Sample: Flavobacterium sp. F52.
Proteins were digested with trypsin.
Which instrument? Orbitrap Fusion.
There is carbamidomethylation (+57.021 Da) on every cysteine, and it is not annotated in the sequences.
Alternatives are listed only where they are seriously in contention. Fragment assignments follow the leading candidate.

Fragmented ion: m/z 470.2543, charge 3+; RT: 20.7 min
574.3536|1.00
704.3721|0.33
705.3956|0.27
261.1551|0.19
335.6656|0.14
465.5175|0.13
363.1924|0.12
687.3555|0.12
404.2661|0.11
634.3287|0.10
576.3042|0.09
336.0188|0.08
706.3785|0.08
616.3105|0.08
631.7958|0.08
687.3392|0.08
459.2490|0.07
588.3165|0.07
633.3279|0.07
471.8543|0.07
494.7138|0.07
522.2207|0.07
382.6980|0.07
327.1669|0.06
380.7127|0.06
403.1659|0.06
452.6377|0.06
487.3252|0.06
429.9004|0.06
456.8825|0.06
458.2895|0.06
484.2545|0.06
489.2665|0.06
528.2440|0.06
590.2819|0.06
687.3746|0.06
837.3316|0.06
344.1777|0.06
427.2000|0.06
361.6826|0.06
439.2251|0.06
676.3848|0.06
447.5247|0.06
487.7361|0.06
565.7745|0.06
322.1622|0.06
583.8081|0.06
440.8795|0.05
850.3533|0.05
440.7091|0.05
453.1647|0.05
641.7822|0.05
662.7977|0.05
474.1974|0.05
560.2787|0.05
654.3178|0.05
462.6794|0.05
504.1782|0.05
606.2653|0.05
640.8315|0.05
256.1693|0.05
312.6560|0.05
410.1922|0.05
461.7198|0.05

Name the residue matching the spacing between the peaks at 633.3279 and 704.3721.
The two peaks differ by 71.0442; this matches alanine (A), residue mass 71.0371.

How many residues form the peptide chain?
The peptide is 12 residues long.

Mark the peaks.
{"261.16": "y2+ +NK", "487.33": "y4+ +II", "574.35": "y5+ +S", "705.40": "y6+ +M", "640.83": "y11++", "404.27": "b3+ +KKF", "633.33": "b5+ +DN", "704.37": "b6+ +A", "461.72": "b8++ +MS", "687.37": "y6-H2O+", "616.31": "b5-NH3+", "687.34": "b6-NH3+", "344.18": "b6-NH3++"}

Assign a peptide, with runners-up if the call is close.
KKFDNAMSIINK [0.90]

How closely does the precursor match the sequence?
Calc. m/z 470.2588, error -9.5 ppm.

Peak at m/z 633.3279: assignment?
mz=633.3279; ion=b5+; description=the first 5 residues (KKFDN), charge 1+

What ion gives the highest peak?
m/z: 574.3536 | Ion: y5+ | Description: the last 5 residues (SIINK), charge 1+

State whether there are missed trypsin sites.
2 missed: after K1 and K2.